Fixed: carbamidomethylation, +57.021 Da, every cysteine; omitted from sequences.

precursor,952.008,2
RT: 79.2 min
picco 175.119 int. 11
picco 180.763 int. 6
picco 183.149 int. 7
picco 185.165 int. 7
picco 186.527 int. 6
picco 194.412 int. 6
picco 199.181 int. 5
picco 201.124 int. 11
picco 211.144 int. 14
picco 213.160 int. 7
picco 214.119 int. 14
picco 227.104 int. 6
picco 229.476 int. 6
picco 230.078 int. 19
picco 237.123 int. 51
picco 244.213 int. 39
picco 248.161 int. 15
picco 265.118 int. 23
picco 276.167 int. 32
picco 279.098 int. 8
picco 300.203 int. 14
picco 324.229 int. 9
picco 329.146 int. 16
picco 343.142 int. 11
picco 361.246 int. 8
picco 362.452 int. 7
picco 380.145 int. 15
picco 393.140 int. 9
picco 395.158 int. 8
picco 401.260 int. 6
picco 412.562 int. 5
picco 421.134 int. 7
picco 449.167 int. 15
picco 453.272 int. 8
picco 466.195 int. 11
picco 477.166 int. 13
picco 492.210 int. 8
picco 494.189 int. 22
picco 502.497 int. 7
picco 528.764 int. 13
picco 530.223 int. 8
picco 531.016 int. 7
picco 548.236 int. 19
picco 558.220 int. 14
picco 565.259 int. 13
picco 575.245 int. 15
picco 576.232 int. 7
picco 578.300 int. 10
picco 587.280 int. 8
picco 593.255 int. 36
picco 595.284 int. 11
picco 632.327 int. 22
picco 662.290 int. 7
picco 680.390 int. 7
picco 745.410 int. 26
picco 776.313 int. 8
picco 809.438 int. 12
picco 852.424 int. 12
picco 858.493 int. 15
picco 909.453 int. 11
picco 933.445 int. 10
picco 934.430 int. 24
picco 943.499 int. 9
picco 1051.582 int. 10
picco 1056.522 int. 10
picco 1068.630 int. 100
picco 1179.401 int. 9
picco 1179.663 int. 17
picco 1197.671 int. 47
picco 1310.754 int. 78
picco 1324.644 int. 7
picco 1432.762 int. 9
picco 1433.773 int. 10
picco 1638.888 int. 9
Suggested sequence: TYDNVIEPIILNEELK 99%
Modifications: none; Elemental formula: C86H139N19O29; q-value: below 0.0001; Neutral mass: 1902.001 Da; Order not shown by the fragments: T1-Y2, P8-I9, N12-K16
What each peak is: PI-CO internal (183.149); VI-CO internal (185.165); PI internal (211.144); VI internal (213.160); NV internal (214.119); EP internal (227.104); DN internal (230.078); a2+ (237.123); b2+ (265.118); YD internal (279.098); PII internal (324.229); DNV internal (329.146); b3+ (380.145); YDN internal (393.140); IEPI internal (453.272); a4+ (466.195); b4-NH3+ (477.166); YDNV internal (492.210); b4+ (494.189); a5+ (565.259); b5-H2O+ (575.245); b5-NH3+ (576.232); b5+ (593.255); y5+ (632.327); y6+ (745.410); y7+ (858.493); prec-NH3++ (943.499); y9+ (1068.630); y10-H2O+ (1179.663); y10+ (1197.671); y11+ (1310.754); y14+ (1638.888)

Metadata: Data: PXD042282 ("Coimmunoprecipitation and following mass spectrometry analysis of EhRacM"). The sample material stems from Entamoeba histolytica HM-1:IMSS. Recorded for this sample: strain: HM-1:IMSS; material: trophozoites; genotype: HA-EhRacM overexpression; treatment: DSP crosslinking; medium: BIS medium; extract: anti-HA co-immunoprecipitation eluate. Proteins were digested with trypsin. The data come from Orbitrap Fusion Lumos.